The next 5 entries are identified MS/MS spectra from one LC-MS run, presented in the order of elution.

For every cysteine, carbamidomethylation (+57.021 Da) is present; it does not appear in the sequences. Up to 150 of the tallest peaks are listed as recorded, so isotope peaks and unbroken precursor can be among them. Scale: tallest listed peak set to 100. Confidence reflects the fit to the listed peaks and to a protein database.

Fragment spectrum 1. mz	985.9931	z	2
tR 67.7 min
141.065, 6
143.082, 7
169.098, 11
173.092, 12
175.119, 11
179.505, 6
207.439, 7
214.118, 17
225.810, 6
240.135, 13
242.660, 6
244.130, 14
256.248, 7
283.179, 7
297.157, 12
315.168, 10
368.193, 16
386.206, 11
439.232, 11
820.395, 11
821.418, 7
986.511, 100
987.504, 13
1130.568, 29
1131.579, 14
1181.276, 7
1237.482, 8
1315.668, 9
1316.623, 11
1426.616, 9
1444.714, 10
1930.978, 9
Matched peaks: 175.119 y1, 820.395 y8, 1130.568 y12, 1315.668 y15, 173.092 b2, 244.130 b3, 315.168 b4, 386.206 b5, 297.157 b4-H2O, 368.193 b5-H2O, 439.232 b6-H2O, 143.082 AA internal, 169.098 AP internal, 214.118 AAA internal, 240.135 APA internal, 1131.579 y12+i
Top candidate: TAAAAAAQGGAPAAAPSASATMR - good, 90%
Modifications: none | Molecular formula: C80H135N27O29S | Precursor error: +3.9 ppm | Source protein: AAA+ ATPase domain-containing protein (CHLRE_02g107350v5, A0A2K3E2Q0) | Organism: Chlamydomonas reinhardtii | Precursor neutral mass: 1969.972 Da

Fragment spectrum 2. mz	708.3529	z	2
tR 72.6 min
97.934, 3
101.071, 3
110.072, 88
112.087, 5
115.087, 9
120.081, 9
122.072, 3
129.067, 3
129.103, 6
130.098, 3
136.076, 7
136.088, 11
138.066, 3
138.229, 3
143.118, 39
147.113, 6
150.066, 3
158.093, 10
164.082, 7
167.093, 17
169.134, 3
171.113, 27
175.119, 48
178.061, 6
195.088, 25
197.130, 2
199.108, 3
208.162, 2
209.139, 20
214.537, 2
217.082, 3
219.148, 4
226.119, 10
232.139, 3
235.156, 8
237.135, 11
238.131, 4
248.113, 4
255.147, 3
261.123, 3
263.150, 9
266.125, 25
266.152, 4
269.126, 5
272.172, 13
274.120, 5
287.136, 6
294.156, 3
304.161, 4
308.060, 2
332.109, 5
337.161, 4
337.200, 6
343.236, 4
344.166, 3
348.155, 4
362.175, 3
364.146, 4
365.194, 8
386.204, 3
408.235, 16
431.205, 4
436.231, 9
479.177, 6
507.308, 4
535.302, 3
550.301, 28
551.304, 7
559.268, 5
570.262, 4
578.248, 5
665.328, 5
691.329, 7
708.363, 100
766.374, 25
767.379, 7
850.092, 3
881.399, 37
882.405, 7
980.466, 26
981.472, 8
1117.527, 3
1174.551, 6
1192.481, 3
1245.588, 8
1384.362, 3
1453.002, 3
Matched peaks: 175.119 y1, 304.161 y2, 550.301 y4, 665.328 y5, 766.374 y6, 881.399 y7, 980.466 y8, 1117.527 y9, 559.268 y9^2, 1174.551 y10, 1245.588 y11, 171.113 b2, 436.231 b5, 535.302 b6, 158.093 y1-NH3, 287.136 y2-NH3, 386.204 y3-NH3, 143.118 a2, 408.235 a5, 507.308 a6, 101.071 AG-CO internal, 129.067 AG internal, 167.093 GH-CO internal, 195.088 GH internal, 209.139 HV-CO internal, 217.082 DT internal, 237.135 HV internal, 266.125 AGH internal, 294.156 GHV internal, 332.109 DTD internal, 365.194 VAGH internal, 479.177 DTDF internal, 110.072 immonium H, 112.087 immonium R-NH3, 120.081 immonium F, 551.304 y4+i, 767.379 y6+i, 882.405 y7+i, 981.472 y8+i
Top candidate: AVAGHVDTDFVER - firm, 99%
Modifications: none | Molecular formula: C61H94N18O21 | Precursor error: +5.1 ppm | Source protein: Uncharacterized protein (CHLRE_17g721250v5, A0A2K3CQB1) | Organism: Chlamydomonas reinhardtii | Precursor neutral mass: 1414.691 Da

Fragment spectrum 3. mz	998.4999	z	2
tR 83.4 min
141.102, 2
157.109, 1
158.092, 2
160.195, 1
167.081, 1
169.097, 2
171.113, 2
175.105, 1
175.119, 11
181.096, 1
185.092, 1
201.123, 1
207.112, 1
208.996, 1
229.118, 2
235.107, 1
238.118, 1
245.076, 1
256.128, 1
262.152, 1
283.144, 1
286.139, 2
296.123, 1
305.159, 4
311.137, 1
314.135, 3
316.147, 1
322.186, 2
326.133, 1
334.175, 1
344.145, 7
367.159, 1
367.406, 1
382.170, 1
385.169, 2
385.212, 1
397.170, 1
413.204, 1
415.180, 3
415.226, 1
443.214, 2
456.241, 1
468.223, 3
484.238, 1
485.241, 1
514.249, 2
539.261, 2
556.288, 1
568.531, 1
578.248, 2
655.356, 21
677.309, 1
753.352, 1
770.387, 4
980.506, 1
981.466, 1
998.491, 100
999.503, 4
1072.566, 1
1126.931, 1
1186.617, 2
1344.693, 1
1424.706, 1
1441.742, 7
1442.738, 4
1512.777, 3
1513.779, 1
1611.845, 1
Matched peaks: 175.119 y1, 262.152 y2, 1072.566 y12, 1186.617 y14, 1344.693 y16, 1441.742 y17, 1512.777 y18, 1611.845 y19, 169.097 b2, 256.128 b3, 385.169 b4, 484.238 b5, 157.109 y1-H2O, 158.092 y1-NH3, 415.226 y4-NH3, 556.288 y13-H2O^2, 1424.706 y17-NH3, 238.118 b3-H2O, 367.159 b4-H2O, 141.102 a2, 296.123 PSE-H2O internal, 314.135 PSE internal, 413.204 PSEV internal, 485.241 b5+i, 1442.738 y17+i, 1513.779 y18+i
Top candidate: APSEVAPASGGPASAVGSAAVSR - good, 90%
Modifications: none | Molecular formula: C83H138N26O31 | Precursor error: -8.5 ppm | Source protein: Uncharacterized protein (CHLRE_01g019900v5, A0A2K3E5Z8) | Organism: Chlamydomonas reinhardtii | Precursor neutral mass: 1994.985 Da

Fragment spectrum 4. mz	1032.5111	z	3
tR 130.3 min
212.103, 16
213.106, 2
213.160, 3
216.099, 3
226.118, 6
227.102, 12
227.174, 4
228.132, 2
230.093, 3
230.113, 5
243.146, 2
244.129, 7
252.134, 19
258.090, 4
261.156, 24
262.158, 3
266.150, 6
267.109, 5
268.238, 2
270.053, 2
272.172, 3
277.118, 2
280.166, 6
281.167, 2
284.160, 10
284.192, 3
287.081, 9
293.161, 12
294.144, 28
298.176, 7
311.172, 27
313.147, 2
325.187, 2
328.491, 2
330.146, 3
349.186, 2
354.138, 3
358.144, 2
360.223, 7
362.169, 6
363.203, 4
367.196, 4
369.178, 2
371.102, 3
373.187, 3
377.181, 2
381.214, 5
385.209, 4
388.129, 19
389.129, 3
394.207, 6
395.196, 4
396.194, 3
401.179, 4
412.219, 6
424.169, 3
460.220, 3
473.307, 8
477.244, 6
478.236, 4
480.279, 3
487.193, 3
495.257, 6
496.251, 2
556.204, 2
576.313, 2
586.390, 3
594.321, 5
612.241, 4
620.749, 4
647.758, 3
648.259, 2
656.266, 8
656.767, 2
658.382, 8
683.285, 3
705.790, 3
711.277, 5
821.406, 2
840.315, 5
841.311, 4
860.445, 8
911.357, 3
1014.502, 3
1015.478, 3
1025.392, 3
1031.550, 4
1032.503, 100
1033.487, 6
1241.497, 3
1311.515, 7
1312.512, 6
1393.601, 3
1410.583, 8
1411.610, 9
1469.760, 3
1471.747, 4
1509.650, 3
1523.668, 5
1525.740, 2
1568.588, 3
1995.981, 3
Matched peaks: 261.156 y2, 360.223 y3, 473.307 y4, 586.390 y5, 1995.981 y18, 212.103 b2, 311.172 b3, 412.219 b4, 243.146 y2-H2O, 244.129 y2-NH3, 293.161 b3-H2O, 294.144 b3-NH3, 394.207 b4-H2O, 395.196 b4-NH3, 495.257 b5-H2O, 594.321 b6-H2O, 1032.503 p^3, 280.166 PVT-H2O internal, 298.176 PVT internal, 354.138 SEH internal, 358.144 PEM internal, 401.179 ANTN internal, 711.277 PEMSEH internal, 213.106 b2+i, 262.158 y2+i, 281.167 PVT-H2O internal+i
Top candidate: NPVTTVTQCVPEMSEHEANTNAVILVNK - good, 90%
Modifications: only the fixed ones | Molecular formula: C130H215N37O46S2 | Precursor error: +1.7 ppm | Precursor neutral mass: 3094.511 Da

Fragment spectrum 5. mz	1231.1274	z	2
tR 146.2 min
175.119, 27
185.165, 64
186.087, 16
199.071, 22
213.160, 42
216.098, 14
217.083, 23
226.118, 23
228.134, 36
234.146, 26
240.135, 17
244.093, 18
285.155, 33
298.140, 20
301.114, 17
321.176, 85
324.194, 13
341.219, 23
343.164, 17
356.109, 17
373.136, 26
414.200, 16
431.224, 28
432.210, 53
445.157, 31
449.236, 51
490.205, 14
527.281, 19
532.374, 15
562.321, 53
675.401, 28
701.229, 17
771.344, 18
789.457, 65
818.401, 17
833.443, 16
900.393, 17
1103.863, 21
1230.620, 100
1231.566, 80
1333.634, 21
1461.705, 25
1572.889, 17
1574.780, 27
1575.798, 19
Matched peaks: 234.146 y2, 321.176 y3, 449.236 y4, 562.321 y5, 675.401 y6, 789.457 y7, 1461.705 y13, 1574.780 y14, 213.160 b2, 431.224 y4-H2O, 432.210 y4-NH3, 185.165 a2, 199.071 SE-H2O internal, 216.098 QS internal, 217.083 SE internal, 228.134 NI internal, 285.155 GNI internal, 301.114 EGN internal, 341.219 NIL internal, 414.200 EGNI internal, 445.157 DEEA internal
Top candidate: VLSSSEGNILEDEEAVNILQSSK - good, 90%
Modifications: none | Molecular formula: C103H173N27O42 | Precursor error: +6.9 ppm | Source protein: Dynein axonemal heavy chain 7 (CHLRE_02g141606v5, A0A2K3E486) | Organism: Chlamydomonas reinhardtii | Precursor neutral mass: 2460.240 Da

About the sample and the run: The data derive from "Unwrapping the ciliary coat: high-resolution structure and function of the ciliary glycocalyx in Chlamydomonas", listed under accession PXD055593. The analysed material came from Chlamydomonas reinhardtii. The peptides result from digestion with trypsin. The measurements used Q Exactive HF as the mass spectrometer and HCD for fragmentation.